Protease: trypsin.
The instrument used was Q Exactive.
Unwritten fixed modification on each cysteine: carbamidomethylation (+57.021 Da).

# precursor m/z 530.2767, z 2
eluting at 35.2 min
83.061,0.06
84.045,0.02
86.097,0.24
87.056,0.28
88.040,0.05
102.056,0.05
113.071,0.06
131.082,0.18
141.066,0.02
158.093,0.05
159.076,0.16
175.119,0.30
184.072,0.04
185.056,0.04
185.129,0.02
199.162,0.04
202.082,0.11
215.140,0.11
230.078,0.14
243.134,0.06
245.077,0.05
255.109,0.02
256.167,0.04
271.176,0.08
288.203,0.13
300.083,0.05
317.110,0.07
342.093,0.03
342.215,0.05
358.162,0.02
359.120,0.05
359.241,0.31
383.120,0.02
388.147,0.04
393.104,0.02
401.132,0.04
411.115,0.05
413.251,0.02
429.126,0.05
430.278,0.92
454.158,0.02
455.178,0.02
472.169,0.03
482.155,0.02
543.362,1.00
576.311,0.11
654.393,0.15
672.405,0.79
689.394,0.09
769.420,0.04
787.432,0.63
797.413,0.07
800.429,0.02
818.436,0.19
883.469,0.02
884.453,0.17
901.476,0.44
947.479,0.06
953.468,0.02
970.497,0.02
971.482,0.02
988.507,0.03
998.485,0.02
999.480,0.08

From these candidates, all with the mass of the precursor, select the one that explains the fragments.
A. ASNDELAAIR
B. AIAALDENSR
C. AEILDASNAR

A - ASNDELAAIR. The number of matched b and y ions is 11 for A, 4 for B and 2 for C.

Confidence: firm
Peak labels: {"175.119": "y1+", "288.203": "y2+", "359.241": "y3+", "430.278": "y4+", "543.362": "y5+", "672.405": "y6+", "787.432": "y7+", "901.476": "y8+", "988.507": "y9+", "159.076": "b2+", "388.147": "b4+", "158.093": "y1-NH3+", "271.176": "y2-NH3+", "342.215": "y3-NH3+", "413.251": "y4-NH3+", "654.393": "y6-H2O+", "769.420": "y7-H2O+", "883.469": "y8-H2O+", "884.453": "y8-NH3+", "970.497": "y9-H2O+", "971.482": "y9-NH3+", "141.066": "b2-H2O+", "255.109": "b3-H2O+", "131.082": "a2+", "184.072": "internal SN-H2O", "185.129": "internal LA", "202.082": "internal SN", "215.140": "internal EL-CO", "230.078": "internal ND", "243.134": "internal EL", "245.077": "internal DE", "256.167": "internal LAA", "317.110": "internal SND", "358.162": "internal DEL", "359.120": "internal NDE", "84.045": "immonium E-H2O", "86.097": "immonium L/I", "87.056": "immonium N", "88.040": "immonium D", "102.056": "immonium E"}